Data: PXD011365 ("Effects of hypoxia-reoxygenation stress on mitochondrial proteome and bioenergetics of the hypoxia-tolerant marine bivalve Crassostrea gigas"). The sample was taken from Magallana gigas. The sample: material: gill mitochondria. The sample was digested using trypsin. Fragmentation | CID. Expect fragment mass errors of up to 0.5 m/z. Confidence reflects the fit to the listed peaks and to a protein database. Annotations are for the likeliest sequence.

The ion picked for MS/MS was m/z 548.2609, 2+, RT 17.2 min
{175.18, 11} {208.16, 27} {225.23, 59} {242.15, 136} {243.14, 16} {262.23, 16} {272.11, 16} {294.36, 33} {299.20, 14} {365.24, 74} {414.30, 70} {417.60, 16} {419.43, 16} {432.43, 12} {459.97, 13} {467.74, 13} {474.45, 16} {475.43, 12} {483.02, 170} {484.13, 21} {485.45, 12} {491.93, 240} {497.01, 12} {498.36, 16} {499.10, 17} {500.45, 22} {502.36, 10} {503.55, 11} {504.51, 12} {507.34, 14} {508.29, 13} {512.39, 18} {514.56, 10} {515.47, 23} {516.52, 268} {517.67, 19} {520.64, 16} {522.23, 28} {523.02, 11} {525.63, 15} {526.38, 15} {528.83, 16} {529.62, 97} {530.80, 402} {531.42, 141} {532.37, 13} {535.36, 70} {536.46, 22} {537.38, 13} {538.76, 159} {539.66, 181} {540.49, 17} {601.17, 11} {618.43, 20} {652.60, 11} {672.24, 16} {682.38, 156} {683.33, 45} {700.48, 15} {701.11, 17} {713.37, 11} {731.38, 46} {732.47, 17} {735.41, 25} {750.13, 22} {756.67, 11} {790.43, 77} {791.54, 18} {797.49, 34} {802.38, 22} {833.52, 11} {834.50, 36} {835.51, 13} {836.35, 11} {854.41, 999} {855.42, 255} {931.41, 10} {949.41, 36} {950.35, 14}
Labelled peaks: 294.36 -> y2, 365.24 -> y3, 535.36 -> y5, 682.38 -> y6, 797.49 -> y7, 854.41 -> y8, 491.93 -> y9²⁺, 242.15 -> b2, 414.30 -> b4, 618.43 -> b6, 731.38 -> b7, 802.38 -> b8, 949.41 -> b9, 483.02 -> y9-H2O²⁺, 225.23 -> b2-NH3, 536.46 -> y5 isotope, 683.33 -> y6 isotope, 732.47 -> b7 isotope, 855.42 -> y8 isotope, 950.35 -> b9 isotope
Sequence: IQGDM(+15.99)GLAM(+15.99)K - very high, 99%
Theoretical neutral mass: 1094.5100 Da; Intensity explained: 54%; Cleavages seen: 9 of 9; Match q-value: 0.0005